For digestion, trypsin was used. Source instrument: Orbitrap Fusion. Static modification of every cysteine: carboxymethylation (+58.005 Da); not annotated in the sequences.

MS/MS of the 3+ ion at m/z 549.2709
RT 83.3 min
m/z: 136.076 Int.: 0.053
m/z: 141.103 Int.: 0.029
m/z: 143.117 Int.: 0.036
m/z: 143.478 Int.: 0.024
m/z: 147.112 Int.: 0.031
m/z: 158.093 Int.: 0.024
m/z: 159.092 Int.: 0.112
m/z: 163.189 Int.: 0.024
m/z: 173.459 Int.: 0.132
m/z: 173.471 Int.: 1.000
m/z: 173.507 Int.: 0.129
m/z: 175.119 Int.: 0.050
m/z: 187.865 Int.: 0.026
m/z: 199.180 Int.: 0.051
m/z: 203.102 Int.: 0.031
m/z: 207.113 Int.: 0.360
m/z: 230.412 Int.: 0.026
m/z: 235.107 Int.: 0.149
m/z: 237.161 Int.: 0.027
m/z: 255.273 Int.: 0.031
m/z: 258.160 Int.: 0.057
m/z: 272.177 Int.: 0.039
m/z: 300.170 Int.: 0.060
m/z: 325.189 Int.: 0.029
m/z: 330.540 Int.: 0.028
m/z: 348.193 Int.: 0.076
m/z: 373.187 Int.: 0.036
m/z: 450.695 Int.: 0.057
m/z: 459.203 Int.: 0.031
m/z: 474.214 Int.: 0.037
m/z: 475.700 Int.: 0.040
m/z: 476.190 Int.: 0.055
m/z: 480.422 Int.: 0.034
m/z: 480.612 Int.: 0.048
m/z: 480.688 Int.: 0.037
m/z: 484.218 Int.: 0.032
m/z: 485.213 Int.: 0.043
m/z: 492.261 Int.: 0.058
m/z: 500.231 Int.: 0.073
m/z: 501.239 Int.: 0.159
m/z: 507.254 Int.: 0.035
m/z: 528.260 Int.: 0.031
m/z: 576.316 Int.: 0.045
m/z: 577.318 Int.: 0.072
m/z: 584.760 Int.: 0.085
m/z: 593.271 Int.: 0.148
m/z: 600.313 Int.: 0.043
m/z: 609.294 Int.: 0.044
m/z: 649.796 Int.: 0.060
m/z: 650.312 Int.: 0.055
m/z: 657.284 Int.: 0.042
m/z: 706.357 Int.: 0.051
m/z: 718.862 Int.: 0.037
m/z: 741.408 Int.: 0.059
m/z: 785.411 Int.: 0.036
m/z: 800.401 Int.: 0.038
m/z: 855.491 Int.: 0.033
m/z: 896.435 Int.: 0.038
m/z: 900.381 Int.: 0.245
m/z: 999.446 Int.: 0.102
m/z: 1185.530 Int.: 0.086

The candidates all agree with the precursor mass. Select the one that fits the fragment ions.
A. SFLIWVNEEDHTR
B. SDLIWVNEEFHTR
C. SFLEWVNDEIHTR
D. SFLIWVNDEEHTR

The answer is A. Count of matched b and y ions: 13 for A, 3 for B, 5 for C and 11 for D.

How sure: 99%
Ions assigned:
175.119	y1+
207.113	y3++
528.260	y4+
657.284	y5+
900.381	y7+
450.695	y7++
999.446	y8+
500.231	y8++
1185.530	y9+
593.271	y9++
706.357	y11++
235.107	b2+
348.193	b3+
158.093	y1-NH3+
258.160	y2-H2O+
584.760	y9-NH3++
159.092	immonium W